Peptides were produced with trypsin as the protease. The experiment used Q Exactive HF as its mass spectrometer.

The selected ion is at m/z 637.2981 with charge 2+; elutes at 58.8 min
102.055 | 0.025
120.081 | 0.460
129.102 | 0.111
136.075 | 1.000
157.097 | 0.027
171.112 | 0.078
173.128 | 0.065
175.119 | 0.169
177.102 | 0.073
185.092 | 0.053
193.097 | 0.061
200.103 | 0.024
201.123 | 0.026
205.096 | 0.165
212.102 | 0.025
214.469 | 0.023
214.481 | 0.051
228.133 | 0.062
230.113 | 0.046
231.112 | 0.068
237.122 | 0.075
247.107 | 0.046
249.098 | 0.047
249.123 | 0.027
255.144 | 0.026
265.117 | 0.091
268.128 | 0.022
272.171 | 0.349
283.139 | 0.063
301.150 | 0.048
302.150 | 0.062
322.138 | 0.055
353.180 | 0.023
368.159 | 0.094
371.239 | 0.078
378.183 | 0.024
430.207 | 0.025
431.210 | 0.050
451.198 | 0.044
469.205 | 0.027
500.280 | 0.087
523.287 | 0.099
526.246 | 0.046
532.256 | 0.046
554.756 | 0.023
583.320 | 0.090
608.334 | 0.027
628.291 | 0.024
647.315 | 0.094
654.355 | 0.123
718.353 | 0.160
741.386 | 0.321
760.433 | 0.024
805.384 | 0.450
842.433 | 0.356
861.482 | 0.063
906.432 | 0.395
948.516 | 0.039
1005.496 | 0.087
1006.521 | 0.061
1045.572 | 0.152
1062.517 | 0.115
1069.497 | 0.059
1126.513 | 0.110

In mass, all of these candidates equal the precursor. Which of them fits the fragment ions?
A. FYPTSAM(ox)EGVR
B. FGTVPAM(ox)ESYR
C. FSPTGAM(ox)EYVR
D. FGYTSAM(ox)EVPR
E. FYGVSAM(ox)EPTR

It is D, FGYTSAM(ox)EVPR. Matched b and y ions per candidate: 2 for A, 4 for B, 2 for C, 13 for D and 4 for E.

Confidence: 0.99
Fragment assignments:
102.055: immonium E
120.081: immonium F
136.075: immonium Y
175.119: y1
177.102: a2
205.096: b2
237.122: int YT-CO
247.107: int YT-H2O
255.144: y2-NH3
265.117: int YT
272.171: y2
322.138: int GYT
368.159: b3
371.239: y3
451.198: b4-H2O
469.205: b4
500.280: y4
526.246: y9-H2O++
554.756: y10-H2O++
583.320: y5-CH4SO
628.291: precursor-H2O++
647.315: y5
654.355: y6-CH4SO
718.353: y6
741.386: y7-CH4SO
805.384: y7
842.433: y8-CH4SO
906.432: y8
1005.496: y9-CH4SO
1062.517: y10-CH4SO
1069.497: y9
1126.513: y10